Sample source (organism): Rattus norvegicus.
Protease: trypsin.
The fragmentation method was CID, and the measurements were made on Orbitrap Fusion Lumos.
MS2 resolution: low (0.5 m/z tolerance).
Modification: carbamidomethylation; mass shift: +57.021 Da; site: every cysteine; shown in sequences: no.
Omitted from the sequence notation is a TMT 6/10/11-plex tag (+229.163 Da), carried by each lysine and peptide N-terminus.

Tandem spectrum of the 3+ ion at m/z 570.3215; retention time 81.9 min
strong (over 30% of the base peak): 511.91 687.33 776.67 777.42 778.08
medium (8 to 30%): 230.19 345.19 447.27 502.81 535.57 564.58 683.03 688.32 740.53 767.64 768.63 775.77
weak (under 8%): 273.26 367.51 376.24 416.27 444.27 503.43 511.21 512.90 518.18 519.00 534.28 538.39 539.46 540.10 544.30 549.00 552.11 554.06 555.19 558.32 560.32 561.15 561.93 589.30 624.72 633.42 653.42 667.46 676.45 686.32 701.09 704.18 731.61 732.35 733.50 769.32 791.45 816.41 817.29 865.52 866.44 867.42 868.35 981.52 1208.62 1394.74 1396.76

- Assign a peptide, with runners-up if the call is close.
  DVQDECKK
Probability: 99%

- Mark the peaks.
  {"y1 +K": 376.24, "y2^2 +K": 367.51, "y3^2 +C": 447.27, "y4^2 +E": 511.91, "y6^2 +QD": 633.42, "y7^2 +V": 683.03, "b1 +D": 345.19, "b2 +V": 444.27, "b4 +QD": 687.33, "b5 +E": 816.41, "b7^2 +CK": 667.46, "y4-H2O^2": 502.81, "b3-NH3": 555.19, "p-H2O^3": 564.58, "b4 isotope": 688.32, "b5 isotope": 817.29}